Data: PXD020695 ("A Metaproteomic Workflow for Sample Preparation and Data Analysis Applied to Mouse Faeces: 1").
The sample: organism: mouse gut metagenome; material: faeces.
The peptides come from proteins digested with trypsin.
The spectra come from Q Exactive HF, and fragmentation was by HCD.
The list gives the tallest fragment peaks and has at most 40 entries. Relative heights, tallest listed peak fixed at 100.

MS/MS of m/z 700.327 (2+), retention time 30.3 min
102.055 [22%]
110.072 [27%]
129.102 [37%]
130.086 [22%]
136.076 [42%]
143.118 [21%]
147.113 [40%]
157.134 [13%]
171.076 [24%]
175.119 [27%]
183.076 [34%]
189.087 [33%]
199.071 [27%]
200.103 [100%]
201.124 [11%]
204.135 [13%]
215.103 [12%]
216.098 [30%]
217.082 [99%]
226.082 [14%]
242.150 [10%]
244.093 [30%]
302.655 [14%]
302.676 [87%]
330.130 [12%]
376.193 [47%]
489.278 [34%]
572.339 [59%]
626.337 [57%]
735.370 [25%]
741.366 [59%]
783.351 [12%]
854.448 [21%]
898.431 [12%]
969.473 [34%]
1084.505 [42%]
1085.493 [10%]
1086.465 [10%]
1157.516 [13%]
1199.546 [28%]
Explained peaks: 175.119 = y1, 376.193 = y3, 489.278 = y4, 626.337 = y5, 741.366 = y6, 854.448 = y7, 969.473 = y8, 1084.505 = y9, 217.082 = b2, 199.071 = b2-H2O, 189.087 = a2, 201.124 = internal LS, 215.103 = internal DV, 330.130 = internal DVD, 110.072 = H immonium
Best candidate: TDVDDIDHLSNR, 0.99
Modified residues: none; Chemical formula: C56H90N18O24; Theoretical neutral mass: 1398.6375 Da; Cleavages seen: 9 of 11; Order not shown by the fragments: T1-D2, S10-N11